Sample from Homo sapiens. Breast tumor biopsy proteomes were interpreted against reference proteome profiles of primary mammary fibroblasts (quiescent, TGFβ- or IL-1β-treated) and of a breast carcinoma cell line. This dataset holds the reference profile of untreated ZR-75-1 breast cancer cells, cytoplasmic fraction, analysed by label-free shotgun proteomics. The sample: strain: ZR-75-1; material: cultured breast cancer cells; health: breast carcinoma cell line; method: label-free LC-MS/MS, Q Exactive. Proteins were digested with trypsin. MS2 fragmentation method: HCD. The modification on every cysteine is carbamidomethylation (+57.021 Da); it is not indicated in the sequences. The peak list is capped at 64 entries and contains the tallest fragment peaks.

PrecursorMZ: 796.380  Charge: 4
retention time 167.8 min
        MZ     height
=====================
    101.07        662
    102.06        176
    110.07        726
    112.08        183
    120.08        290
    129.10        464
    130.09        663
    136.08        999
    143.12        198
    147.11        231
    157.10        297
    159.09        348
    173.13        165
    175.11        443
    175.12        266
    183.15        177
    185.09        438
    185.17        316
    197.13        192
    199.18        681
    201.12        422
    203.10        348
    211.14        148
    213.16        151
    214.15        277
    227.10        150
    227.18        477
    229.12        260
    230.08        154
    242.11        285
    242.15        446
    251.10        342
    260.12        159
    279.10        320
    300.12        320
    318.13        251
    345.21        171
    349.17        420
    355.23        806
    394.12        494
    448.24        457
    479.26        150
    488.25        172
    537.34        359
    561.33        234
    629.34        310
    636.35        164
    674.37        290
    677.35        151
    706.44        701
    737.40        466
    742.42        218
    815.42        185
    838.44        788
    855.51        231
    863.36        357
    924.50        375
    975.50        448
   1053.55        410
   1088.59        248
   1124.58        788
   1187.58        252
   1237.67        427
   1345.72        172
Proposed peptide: TTDYDLVGGDQLNCHFGSILHTTGLQYR at M+1
P(correct): 90%
Other candidates: none close
Elemental formula: C138H209N39O46S | Protein match: Diacylglycerol lipase-beta (DAGLB, Q8NCG7) | Protein's organism: Homo sapiens | Order taken from the database: Y4-V7, G8-C14, H15-F16, G17-I19, G24-Y27
Assigned peaks: [(101.07, "Q immonium"), (110.07, "H immonium"), (120.08, "F immonium"), (136.08, "Y immonium"), (175.11, "a2"), (175.12, "y1"), (185.09, "b2-H2O"), (203.10, "b2"), (230.08, "int(GGD)"), (242.11, "int(TTG-H2O)"), (260.12, "int(TTG)"), (300.12, "b3-H2O"), (318.13, "b3"), (394.12, "int(DYD)"), (479.26, "y8-H2O^2+"), (488.25, "y8^2+"), (636.35, "y5"), (737.40, "y6"), (815.42, "y14^2+"), (838.44, "y7"), (975.50, "y8"), (1088.59, "y9"), (1187.58, "y21^2+"), (1345.72, "y12")]
Probably mixed in: ILQIAESYLIVSDK, charge 2, m/z 796.45; its peaks: y1 147.11, b2 227.18, y3 349.17, b3 355.23, y4 448.24, y5 561.33, y8 924.50, y9 1053.55, y10 1124.58, y11 1237.67